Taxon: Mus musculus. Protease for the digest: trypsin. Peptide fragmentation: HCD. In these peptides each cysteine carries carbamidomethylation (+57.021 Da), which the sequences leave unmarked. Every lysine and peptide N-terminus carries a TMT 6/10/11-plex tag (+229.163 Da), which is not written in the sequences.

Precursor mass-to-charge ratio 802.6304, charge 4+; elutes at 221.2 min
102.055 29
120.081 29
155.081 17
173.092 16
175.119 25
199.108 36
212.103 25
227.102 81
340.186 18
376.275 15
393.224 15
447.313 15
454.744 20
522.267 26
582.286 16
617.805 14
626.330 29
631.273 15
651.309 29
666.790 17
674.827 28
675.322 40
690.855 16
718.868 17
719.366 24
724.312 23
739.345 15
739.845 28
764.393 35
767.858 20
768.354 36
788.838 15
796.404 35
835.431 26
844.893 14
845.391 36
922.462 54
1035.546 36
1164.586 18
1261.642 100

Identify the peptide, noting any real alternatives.
* RLS(ph)LES(ph)EGANEGATAAPELSALEEAFR	almost certain

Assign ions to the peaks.
E immonium = 102.055; F immonium = 120.081; internal-AT-18 = 155.081; internal-AT = 173.092; y1 = 175.119; internal-PE-28 = 199.108; internal-PE = 227.102; internal-PEL = 340.186; y3 = 393.224; b5^2 = 454.744; y4 = 522.267; b8-98^2 = 582.286; b9-98^2 = 617.805; b8^2 = 631.273; y5 = 651.309; b9^2 = 666.790; b10-98^2 = 674.827; b11-98^2 = 739.345; y6 = 764.393; b12-98^2 = 767.858; b12-98^2+i = 768.354; y7 = 835.431; y8 = 922.462; y9 = 1035.546; y10 = 1164.586; y11 = 1261.642

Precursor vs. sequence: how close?
Referenced to the computed m/z of 802.6257, the error is +5.9 ppm.

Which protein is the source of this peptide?
Tubulin polymerization-promoting protein (Tppp, Q7TQD2), residues 29 to 55.

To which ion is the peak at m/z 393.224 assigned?
The peak at m/z 393.224 is the ion y3, which here means the last 3 residues (AFR), charge 1+.

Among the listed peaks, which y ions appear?
y1, y3, y4, y5, y6, y7, y8, y9, y10 and y11.